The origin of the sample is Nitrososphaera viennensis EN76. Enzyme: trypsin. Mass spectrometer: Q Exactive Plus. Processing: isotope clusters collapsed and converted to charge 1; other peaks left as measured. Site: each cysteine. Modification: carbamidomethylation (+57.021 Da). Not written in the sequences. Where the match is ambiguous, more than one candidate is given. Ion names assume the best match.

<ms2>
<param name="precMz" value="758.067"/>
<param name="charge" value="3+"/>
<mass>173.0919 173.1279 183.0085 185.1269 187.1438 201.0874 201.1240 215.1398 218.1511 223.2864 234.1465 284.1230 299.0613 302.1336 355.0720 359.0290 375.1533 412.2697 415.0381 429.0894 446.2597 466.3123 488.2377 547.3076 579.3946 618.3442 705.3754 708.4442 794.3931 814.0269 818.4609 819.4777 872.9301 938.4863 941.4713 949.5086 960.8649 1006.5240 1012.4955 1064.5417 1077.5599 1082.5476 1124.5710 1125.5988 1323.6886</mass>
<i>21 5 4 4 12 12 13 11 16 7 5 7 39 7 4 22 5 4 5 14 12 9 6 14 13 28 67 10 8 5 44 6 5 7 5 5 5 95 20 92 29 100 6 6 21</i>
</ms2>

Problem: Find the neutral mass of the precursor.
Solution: The neutral mass is 2271.179 Da, from (m/z − 1.00728) × 3.

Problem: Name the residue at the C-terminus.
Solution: K, that is, lysine.

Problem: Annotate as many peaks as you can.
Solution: internal-AT = 173.0919; internal-LA = 185.1269; y2-NH3 = 201.1240; y2 = 218.1511; internal-SATD = 375.1533; y4 = 446.2597; b4 = 466.3123; y5 = 547.3076; b5 = 579.3946; y6 = 618.3442; y7 = 705.3754; b6 = 708.4442; y8 = 818.4609; b8 = 938.4863; y9 = 949.5086; y10 = 1006.5240; b10-H2O = 1064.5417; y11 = 1077.5599; b10 = 1082.5476; b13 = 1323.6886

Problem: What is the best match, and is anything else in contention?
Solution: RLPVLEDDGSLAGMLSATDIAK (99%)